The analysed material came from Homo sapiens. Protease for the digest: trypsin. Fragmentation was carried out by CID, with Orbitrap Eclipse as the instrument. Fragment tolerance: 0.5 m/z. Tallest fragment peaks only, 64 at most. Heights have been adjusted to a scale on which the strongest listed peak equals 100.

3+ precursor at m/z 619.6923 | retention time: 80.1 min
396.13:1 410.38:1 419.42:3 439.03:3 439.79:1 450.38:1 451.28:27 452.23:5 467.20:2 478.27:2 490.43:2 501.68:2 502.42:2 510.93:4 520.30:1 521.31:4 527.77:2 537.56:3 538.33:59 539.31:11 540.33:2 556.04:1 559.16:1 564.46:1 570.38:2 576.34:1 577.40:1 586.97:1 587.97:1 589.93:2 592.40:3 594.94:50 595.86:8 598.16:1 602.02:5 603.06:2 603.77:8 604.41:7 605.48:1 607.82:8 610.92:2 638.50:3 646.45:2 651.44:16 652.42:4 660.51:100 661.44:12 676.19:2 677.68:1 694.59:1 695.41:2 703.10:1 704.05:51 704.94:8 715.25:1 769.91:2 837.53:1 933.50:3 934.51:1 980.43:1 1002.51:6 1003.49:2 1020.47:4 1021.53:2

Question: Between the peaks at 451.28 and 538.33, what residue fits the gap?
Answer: The gap is 87.05, which matches serine (S), residue mass 87.03.

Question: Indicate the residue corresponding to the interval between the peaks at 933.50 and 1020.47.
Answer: The gap comes to 86.97. The residue that fits is serine (S), residue mass 87.03.

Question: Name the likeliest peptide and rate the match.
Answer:
#1 (+304.21)-GTELDLSWISK(+304.21) - 99%

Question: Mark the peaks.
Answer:
- 660.51: b9++
- 538.33: y2+
- 704.05: b10++
- 594.94: b8-H2O++
- 451.28: y1+
- 651.44: y3+
- 539.31: y2+ M+1
- 603.77: b8++
- 1002.51: b7-H2O+
- 452.23: y1+ M+1
- 652.42: y3+ M+1
- 521.31: y2-NH3+
- 1020.47: b7+
- 592.40: b3+
- 419.42: y4++
- 933.50: b6+
- 1003.49: b7-H2O+ M+1
- 1021.53: b7+ M+1
- 934.51: b6+ M+1

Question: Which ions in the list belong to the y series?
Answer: y1, y2, y3 and y4.